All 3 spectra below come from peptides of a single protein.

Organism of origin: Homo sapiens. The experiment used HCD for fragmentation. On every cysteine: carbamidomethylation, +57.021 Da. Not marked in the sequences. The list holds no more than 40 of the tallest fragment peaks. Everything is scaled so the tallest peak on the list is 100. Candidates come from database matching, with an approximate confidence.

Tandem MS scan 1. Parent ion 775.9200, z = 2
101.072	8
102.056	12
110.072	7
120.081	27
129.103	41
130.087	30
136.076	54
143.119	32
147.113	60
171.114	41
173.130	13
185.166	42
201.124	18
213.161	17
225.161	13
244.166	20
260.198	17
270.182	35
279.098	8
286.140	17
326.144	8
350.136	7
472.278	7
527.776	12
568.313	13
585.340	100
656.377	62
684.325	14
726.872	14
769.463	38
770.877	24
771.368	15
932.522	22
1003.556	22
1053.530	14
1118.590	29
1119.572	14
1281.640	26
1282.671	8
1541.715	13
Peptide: GLVYDAYLAPNNLK
Est. probability: 0.99
Alternative assignments: none found
Interpreted peaks: 129.10 (y(1)-H2O); 130.09 (y(1)-NH3); 136.08 (imm(Y)); 143.12 (a(2)); 147.11 (y(1)); 171.11 (b(2)); 185.17 (LV-CO internal); 213.16 (LV internal); 260.20 (y(2)); 270.18 (b(3)); 279.10 (YD internal); 350.14 (YDA internal); 568.31 (y(5)-NH3); 585.34 (y(5)); 656.38 (y(6)); 769.46 (y(7)); 932.52 (y(8)); 1003.56 (y(9)); 1118.59 (y(10)); 1281.64 (y(11))

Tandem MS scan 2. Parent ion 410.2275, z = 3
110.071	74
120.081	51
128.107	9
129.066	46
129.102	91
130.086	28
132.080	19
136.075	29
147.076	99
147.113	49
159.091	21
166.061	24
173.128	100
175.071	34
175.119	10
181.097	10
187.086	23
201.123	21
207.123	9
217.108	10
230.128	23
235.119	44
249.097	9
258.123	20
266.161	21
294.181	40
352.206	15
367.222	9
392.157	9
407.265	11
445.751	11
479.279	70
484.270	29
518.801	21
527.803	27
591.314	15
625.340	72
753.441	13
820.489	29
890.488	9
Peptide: SSPHGKDLLFK
Est. probability: 0.99
Alternative assignments: none found
Interpreted peaks: 110.07 (imm(H)); 120.08 (imm(F)); 129.10 (y(1)-H2O); 130.09 (y(1)-NH3); 147.08 (a(2)); 147.11 (y(1)); 175.07 (b(2)); 207.12 (PH-CO internal); 235.12 (PH internal); 294.18 (y(2)); 352.21 (y(9)^3); 407.27 (y(3)); 479.28 (y(8)^2); 518.80 (y(9)-H2O^2); 527.80 (y(9)^2); 820.49 (y(7))

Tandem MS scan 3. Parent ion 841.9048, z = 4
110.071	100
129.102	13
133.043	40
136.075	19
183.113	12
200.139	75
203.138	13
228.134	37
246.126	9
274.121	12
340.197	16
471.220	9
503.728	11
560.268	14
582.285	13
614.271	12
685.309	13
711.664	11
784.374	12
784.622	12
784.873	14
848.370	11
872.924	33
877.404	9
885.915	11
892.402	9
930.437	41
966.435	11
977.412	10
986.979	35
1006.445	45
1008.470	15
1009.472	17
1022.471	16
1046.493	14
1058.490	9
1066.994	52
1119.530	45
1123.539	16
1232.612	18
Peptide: NLNEKDYELLCLDGTRKPVEEYANCHLA
Est. probability: 0.99
Alternative assignments: none found
Interpreted peaks: 110.07 (imm(H)); 133.04 (imm(C(cam))); 136.08 (imm(Y)); 200.14 (a(2)); 203.14 (y(2)); 228.13 (b(2)); 246.13 (LC-CO internal); 274.12 (LC internal); 340.20 (y(3)); 471.22 (b(4)); 503.73 (b(8)^2); 560.27 (b(9)^2); 582.29 (y(15)^3); 614.27 (y(5)); 685.31 (y(6)); 711.66 (y(18)^3); 848.37 (y(7)); 872.92 (y(15)^2); 877.40 (b(7)); 930.44 (y(16)^2); 977.41 (y(8)); 986.98 (y(17)^2); 1006.45 (b(8)); 1008.47 (y(25)^3); 1046.49 (y(26)^3); 1058.49 (y(18)-NH3^2); 1066.99 (y(18)^2); 1119.53 (b(9)); 1123.54 (y(19)^2); 1232.61 (b(10))

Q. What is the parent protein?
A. Serotransferrin (TF, P02787).

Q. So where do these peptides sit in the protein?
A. GLVYDAYLAPNNLK (84-97), SSPHGKDLLFK (305-315), NLNEKDYELLCLDGTRKPVEEYANCHLA (572-599).

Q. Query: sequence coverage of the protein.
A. The protein has 698 residues and they cover 53 of them (8%).